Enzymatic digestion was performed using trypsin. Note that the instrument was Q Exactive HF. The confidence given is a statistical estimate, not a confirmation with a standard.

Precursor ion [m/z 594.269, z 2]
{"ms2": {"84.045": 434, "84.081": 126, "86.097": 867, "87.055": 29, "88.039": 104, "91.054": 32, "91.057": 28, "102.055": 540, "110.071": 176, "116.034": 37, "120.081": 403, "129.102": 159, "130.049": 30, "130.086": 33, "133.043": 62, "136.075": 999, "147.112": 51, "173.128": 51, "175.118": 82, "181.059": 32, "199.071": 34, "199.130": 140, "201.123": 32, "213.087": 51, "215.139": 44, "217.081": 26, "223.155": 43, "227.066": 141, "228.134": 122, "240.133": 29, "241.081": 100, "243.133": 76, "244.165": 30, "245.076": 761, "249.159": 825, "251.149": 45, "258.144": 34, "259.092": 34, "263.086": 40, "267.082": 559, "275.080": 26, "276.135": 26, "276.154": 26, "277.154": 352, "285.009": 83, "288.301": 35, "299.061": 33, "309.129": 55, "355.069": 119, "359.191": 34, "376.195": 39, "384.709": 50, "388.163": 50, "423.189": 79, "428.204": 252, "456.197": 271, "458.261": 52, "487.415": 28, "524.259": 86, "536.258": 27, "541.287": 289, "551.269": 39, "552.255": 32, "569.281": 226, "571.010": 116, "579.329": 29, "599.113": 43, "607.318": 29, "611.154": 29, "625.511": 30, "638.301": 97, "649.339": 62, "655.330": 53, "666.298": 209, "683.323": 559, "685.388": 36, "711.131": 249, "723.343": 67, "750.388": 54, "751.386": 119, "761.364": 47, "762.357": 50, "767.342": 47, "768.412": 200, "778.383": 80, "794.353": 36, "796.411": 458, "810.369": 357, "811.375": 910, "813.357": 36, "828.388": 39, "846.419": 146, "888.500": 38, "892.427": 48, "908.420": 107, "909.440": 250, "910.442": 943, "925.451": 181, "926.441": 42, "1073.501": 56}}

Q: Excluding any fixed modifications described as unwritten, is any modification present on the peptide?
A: No modifications to list.

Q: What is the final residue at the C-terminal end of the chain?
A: That is aspartate (D).

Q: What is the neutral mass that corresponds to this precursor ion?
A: The expression (m/z − 1.00728) × 2 evaluates to 1186.523 Da.

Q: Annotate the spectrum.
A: 263.086 (y2+ +ED), 456.197 (b4+), 569.281 (b5+ +I), 683.323 (b6+ +N), 796.411 (b7+ +L), 925.451 (b8+ +E), 116.034 (y1-H2O+), 245.076 (y2-H2O+), 551.269 (b5-H2O+), 552.255 (b5-NH3+), 666.298 (b6-NH3+), 908.420 (b8-NH3+), 428.204 (a4+), 541.287 (a5+), 655.330 (a6+), 768.412 (a7+), 309.129 (GNH internal), 84.045 (Imm-E-H2O), 86.097 (Imm-L/I), 87.055 (Imm-N), 88.039 (Imm-D), 102.055 (Imm-E), 110.071 (Imm-H), 120.081 (Imm-F)

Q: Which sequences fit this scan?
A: {"FGNHINLEED": "99%"}

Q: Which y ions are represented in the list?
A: y2.

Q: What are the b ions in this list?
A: b4, b5, b6, b7 and b8.

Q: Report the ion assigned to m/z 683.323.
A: m/z 683.323 is assigned as b6+, that is, the first 6 residues (FGNHIN), charge 1+.

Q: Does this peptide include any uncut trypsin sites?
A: It has none.